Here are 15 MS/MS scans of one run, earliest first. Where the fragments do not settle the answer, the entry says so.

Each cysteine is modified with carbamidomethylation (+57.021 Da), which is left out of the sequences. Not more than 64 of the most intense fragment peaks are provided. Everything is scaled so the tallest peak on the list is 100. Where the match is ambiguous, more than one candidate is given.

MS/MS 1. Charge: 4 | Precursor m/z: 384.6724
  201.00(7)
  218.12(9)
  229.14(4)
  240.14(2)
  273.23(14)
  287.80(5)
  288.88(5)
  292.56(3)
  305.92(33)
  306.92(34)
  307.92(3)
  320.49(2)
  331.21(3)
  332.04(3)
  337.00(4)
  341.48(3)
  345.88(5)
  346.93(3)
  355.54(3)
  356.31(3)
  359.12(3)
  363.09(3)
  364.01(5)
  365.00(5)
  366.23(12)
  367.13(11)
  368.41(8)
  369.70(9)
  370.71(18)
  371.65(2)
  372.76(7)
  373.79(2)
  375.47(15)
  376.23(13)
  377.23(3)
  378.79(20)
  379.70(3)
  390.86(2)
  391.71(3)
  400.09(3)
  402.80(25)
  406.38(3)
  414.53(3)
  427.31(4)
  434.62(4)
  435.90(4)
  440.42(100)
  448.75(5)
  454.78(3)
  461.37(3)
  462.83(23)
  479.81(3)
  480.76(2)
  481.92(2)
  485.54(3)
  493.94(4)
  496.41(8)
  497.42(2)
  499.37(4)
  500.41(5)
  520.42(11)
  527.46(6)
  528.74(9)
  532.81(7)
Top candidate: no peptide assigned

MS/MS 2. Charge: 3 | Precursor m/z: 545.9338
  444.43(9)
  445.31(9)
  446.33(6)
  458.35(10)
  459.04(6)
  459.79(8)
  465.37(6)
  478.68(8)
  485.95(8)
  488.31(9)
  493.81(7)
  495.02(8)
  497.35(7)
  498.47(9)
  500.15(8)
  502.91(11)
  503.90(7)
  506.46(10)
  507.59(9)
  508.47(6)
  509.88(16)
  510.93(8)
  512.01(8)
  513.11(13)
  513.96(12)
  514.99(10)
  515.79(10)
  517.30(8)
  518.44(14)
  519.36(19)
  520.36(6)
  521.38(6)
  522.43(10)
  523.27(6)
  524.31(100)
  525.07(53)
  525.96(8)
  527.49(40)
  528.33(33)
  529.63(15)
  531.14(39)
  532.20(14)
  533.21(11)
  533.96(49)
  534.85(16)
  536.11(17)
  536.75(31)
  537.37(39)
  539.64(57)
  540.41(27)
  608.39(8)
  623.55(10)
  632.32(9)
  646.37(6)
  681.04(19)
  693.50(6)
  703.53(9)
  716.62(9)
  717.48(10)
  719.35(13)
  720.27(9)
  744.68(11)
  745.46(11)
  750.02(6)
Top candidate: unassigned

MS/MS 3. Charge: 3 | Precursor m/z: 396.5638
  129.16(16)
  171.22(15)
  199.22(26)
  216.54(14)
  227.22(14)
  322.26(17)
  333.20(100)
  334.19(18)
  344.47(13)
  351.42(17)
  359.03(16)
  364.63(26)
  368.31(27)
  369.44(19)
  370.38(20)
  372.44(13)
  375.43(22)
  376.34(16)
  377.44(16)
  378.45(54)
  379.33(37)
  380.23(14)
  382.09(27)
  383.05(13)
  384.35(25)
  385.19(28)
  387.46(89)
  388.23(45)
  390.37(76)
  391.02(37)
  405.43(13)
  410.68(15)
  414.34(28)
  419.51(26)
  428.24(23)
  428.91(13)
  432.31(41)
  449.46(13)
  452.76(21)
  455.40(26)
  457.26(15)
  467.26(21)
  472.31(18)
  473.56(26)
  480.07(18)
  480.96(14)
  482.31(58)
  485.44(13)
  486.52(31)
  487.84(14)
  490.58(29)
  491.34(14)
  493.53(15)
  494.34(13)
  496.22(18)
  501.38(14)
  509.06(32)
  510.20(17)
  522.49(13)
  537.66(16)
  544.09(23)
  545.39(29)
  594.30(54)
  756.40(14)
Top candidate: unidentified

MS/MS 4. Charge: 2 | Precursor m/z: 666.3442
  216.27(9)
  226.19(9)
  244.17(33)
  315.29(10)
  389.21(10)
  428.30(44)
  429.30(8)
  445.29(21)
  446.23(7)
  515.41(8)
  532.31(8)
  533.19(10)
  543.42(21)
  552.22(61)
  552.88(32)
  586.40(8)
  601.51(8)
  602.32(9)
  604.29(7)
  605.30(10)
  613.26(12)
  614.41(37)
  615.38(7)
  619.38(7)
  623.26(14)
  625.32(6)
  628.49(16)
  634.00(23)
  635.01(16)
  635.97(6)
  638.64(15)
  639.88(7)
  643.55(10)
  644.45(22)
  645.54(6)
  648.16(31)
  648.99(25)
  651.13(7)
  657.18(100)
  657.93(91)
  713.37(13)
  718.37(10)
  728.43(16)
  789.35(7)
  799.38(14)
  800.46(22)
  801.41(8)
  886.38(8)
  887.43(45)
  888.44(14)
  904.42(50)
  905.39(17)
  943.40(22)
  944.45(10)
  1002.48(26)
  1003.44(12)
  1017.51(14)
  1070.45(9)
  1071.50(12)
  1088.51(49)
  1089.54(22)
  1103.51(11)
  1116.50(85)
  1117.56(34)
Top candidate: unknown

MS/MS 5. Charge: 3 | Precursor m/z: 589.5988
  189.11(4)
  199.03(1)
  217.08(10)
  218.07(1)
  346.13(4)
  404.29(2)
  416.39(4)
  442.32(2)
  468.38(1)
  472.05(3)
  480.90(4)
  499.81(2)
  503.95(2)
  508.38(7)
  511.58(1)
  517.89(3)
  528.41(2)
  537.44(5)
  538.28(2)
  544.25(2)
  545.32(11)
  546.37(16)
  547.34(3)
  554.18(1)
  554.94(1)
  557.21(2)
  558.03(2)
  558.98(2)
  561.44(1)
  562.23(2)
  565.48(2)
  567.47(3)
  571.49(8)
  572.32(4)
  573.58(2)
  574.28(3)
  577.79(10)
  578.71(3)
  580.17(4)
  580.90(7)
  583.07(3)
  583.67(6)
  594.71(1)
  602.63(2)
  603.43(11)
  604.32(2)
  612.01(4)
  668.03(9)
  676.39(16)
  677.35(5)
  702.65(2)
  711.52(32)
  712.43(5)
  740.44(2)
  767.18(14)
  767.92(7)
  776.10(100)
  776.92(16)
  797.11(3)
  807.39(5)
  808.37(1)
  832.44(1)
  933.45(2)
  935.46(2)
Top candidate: SEESENRQMMEQLR
Match confidence: 0.99
Ions assigned: y12²⁺ 776.10, y11²⁺ 711.52, y5 676.39, b9²⁺ or y8²⁺ 546.37, y12-H2O²⁺ or y12-NH3²⁺ 767.18, y4 545.32, y9²⁺ 603.43, b2 217.08, y10²⁺ 668.03, y5 13C 677.35, y6 807.39, b8²⁺ 480.90, y3 416.39, b10²⁺ 612.01, a2 189.11, b3 346.13, b13²⁺ 797.11, b5 562.23, y6 13C 808.37

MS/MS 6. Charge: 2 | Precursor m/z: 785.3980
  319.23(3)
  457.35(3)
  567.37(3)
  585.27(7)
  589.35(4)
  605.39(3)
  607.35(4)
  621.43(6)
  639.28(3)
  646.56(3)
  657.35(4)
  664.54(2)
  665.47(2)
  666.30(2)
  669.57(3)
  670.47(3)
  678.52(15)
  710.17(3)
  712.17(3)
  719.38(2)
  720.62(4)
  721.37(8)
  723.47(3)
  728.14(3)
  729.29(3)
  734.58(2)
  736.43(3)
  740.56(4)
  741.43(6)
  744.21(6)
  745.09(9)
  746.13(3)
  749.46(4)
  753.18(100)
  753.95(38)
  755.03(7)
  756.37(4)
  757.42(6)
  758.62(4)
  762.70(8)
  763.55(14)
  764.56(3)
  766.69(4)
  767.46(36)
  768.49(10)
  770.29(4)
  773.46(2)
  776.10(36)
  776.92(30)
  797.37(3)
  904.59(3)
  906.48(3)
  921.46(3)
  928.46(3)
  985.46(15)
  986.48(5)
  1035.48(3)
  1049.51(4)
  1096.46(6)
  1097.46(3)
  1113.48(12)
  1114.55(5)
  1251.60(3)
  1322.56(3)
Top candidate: TLNKQGMMM(+15.99)SIATK
Match confidence: 0.98
Ions assigned: p-H2O²⁺ 776.10, y12²⁺ 678.52, y9 985.46, y10 1113.48, b5 585.27, y10-NH3 1096.46, y10 13C 1114.55, y9 13C 986.48, b7-NH3 756.37, b8 904.59, b11 1251.60, y7 797.37, b5-H2O 567.37, y10-NH3 13C 1097.46, y3 319.23, b12 1322.56, b4 457.35, y8 928.46, y6 666.30, b7 773.46

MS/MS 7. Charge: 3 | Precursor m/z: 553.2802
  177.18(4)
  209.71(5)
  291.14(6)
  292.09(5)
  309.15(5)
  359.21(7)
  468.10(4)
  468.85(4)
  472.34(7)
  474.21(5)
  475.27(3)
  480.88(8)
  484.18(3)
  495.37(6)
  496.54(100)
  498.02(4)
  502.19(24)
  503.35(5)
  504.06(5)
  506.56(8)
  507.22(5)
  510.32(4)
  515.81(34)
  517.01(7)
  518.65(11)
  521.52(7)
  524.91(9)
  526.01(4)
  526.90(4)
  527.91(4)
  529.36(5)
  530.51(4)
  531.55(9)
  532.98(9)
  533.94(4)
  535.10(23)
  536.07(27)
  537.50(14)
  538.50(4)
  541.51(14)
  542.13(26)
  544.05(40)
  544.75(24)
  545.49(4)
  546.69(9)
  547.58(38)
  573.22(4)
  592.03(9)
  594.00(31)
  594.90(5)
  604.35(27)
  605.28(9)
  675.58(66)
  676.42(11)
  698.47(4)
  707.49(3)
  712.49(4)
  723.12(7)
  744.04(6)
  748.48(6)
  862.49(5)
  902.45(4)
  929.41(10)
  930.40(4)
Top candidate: NGHYIIPQMADRSR
Match confidence: 0.95
Ions assigned: y12³⁺ 496.54, y11²⁺ 675.58, p-H2O³⁺ 547.58, y10²⁺ 594.00, y5 604.35, y9²⁺ 537.50, y5 13C 605.28, y8²⁺ 480.88, y12²⁺ 744.04, b3-H2O 291.14, b3 309.15, b9²⁺ 527.91, b6 698.47

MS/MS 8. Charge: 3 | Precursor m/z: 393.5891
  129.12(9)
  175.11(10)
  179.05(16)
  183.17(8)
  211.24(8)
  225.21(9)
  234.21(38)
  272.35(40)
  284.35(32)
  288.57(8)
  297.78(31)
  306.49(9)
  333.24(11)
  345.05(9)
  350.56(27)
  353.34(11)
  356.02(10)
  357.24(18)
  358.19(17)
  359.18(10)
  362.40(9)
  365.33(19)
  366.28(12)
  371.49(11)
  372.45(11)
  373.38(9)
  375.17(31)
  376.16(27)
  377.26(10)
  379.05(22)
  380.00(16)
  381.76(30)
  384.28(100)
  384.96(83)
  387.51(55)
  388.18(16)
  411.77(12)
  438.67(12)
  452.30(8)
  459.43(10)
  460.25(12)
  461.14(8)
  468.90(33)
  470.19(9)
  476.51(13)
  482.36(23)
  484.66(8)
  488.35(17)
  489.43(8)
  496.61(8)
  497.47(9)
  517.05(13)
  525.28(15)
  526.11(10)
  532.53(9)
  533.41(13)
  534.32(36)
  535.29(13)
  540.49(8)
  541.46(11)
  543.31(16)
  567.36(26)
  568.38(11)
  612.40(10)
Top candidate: unknown

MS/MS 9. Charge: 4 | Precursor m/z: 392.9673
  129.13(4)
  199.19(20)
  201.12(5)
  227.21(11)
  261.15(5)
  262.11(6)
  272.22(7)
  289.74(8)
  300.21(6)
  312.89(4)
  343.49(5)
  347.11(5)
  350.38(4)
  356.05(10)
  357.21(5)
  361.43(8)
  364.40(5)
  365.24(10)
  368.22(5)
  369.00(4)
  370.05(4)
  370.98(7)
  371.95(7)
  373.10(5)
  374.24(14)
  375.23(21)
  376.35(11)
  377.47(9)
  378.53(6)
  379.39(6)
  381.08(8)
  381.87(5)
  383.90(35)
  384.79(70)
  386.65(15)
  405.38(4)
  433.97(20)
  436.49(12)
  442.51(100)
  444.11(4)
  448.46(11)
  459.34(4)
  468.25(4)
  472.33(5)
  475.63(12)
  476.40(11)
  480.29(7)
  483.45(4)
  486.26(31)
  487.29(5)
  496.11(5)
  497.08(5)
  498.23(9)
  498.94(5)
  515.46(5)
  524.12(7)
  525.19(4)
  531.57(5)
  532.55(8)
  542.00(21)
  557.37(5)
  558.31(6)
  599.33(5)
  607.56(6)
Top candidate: no confident match

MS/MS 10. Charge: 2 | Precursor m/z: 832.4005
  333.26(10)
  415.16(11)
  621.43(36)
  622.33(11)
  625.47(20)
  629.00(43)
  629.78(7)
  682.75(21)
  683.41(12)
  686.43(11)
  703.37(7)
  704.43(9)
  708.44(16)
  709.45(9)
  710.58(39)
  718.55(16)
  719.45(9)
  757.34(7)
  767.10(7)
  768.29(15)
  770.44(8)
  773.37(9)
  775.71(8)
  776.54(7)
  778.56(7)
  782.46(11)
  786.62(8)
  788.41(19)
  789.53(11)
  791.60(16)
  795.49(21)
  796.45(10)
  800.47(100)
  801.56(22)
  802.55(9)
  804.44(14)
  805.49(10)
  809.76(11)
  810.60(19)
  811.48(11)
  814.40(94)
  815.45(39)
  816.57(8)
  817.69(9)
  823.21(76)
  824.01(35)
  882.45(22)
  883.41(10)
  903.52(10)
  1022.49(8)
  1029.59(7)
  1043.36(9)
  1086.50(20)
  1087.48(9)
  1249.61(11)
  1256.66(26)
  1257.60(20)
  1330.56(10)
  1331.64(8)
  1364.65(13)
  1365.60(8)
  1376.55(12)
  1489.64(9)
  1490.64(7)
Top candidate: LWDYGM(+15.99)SSSPHVLR
Match confidence: 0.99
Ions assigned: p-H2O²⁺ 823.21, y5 621.43, y8 882.45, y7 795.49, y12²⁺ 682.75, y10 1086.50, y11²⁺ 625.47, y6 708.44, y12 1364.65, b12 1376.55, y5 13C 622.33, y11 1249.61, b6 782.46, b3 415.16, y7 13C 796.45, y8 13C 883.41, b9 1043.36, y6 13C 709.45, b13 1489.64, y10 13C 1087.48, y12 13C 1365.60, y13-H2O²⁺ 767.10, b13 13C 1490.64, y9 1029.59, y7-NH3 778.56

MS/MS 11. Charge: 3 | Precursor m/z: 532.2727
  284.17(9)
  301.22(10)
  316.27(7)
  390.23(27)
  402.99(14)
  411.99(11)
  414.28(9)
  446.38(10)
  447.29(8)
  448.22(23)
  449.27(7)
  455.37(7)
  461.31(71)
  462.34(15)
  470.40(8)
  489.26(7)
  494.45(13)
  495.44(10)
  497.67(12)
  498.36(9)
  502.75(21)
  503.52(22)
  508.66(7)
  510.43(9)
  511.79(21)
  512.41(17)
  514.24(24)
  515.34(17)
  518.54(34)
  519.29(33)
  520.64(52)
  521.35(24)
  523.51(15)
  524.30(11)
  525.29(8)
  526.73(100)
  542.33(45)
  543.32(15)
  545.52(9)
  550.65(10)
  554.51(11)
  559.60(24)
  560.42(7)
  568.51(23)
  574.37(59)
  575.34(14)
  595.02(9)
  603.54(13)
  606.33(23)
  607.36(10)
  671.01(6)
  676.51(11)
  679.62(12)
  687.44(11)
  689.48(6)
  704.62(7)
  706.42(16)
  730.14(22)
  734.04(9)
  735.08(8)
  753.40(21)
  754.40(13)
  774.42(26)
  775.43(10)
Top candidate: no confident match

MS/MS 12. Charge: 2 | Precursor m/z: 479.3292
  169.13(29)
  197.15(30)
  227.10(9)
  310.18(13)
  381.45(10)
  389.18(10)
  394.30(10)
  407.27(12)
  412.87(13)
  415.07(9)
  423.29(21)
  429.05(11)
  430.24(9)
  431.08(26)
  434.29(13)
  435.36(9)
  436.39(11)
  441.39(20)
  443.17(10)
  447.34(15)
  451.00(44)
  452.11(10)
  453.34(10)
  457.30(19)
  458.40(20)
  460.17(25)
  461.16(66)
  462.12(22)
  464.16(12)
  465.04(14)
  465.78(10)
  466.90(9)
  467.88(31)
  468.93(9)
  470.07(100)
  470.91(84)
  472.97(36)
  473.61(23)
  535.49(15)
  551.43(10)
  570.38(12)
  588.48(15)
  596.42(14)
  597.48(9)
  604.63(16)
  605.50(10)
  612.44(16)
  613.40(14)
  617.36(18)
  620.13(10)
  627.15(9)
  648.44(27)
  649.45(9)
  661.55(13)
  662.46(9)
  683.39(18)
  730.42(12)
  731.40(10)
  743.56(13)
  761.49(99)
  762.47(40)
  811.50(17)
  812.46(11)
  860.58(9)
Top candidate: no reliable match

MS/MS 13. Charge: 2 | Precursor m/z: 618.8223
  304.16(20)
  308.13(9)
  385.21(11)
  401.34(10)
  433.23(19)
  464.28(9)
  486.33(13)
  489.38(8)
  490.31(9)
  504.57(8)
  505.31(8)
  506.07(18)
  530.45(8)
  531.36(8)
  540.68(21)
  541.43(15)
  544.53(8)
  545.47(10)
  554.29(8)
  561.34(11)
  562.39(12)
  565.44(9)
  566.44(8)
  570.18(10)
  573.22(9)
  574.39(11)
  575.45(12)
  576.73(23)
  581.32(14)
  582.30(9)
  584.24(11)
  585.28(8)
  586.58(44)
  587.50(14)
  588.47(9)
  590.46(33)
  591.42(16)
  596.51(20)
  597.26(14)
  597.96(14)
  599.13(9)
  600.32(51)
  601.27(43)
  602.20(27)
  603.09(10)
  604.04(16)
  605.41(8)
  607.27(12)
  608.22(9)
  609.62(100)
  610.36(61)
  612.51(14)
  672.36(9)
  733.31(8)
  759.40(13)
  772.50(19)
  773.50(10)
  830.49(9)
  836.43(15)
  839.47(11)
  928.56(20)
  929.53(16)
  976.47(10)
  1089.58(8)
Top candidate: unknown

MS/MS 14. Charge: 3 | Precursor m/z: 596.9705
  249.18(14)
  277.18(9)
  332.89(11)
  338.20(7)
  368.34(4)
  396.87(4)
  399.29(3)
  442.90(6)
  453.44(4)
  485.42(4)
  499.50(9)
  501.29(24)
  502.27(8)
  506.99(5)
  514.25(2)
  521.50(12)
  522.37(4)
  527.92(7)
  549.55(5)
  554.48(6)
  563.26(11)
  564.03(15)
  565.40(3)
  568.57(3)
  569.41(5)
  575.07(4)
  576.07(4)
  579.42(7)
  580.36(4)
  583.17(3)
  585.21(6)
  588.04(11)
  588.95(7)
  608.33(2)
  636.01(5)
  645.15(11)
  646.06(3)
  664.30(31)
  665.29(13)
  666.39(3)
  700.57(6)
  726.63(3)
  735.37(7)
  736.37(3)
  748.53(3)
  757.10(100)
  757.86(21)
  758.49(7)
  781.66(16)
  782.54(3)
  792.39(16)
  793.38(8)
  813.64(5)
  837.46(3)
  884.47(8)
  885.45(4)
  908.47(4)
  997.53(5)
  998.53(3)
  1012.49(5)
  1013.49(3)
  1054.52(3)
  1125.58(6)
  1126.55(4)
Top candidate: YIIEHIDLGAYYYR
Match confidence: 0.99
Ions assigned: y12²⁺ 757.10, y4 664.30, y3 501.29, y6 792.39, a2 249.18, y4 13C 665.29, b11²⁺ 645.15, b10²⁺ 563.26, y4²⁺ 332.89, b8²⁺ 499.50, b2 277.18, b7 884.47, y3 13C 502.27, y6 13C 793.38, y5 735.37, y2 338.20, b9²⁺ 527.92, y11²⁺ 700.57, b10 1125.58, b7²⁺ 442.90, y13²⁺ 813.64, b8 997.53, y7²⁺ 453.44, b10 13C 1126.55, b7 13C 885.45, y5 13C 736.37, b8 13C 998.53, b9 1054.52

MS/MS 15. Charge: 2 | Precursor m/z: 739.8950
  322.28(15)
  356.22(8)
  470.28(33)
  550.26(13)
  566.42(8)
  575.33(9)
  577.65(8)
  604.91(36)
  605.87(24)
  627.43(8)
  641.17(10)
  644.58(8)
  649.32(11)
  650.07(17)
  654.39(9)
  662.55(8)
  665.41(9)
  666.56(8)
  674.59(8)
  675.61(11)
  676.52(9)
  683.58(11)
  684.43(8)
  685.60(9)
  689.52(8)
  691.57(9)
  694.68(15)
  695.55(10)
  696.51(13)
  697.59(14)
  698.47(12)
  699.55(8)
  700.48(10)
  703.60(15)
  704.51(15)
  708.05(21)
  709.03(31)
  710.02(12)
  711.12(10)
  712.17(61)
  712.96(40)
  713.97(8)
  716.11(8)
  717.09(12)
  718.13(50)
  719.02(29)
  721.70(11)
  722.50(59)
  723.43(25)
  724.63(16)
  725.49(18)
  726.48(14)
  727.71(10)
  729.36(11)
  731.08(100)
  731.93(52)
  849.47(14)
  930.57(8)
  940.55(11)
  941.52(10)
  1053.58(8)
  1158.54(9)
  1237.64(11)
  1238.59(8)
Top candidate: unassigned

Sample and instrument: Experimental condition: run type: standard; material: synthetic tryptic peptide pool. Tandem mass spectra were obtained on Orbitrap Fusion ETD by means of CID fragmentation. Low-resolution MS/MS; allow 0.5 m/z on fragment masses. Source: synthetic peptides.